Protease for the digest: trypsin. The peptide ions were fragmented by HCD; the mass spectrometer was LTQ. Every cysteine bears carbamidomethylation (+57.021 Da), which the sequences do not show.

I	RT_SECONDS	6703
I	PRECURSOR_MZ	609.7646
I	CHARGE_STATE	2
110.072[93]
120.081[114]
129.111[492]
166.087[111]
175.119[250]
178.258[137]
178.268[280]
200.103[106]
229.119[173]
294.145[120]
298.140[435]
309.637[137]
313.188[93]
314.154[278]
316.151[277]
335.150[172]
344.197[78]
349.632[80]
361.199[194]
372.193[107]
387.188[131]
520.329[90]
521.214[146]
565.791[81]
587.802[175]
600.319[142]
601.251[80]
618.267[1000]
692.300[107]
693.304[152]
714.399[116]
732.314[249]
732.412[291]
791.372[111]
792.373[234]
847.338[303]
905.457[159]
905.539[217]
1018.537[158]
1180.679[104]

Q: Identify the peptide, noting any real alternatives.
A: (-17.03)-QFIDNPGECR
Probability correct: 99%

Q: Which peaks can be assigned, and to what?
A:
ion	m/z
imm(F)	120.081
y1	175.119
y5²⁺	309.637
y2	335.150
a3	344.197
b3	372.193
y4	521.214
y5	618.267
y6	732.314
y7	847.338

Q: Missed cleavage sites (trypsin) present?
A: None.

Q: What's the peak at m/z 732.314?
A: m/z 732.314 = y6; the last 6 residues (NPGECR), charge 1+.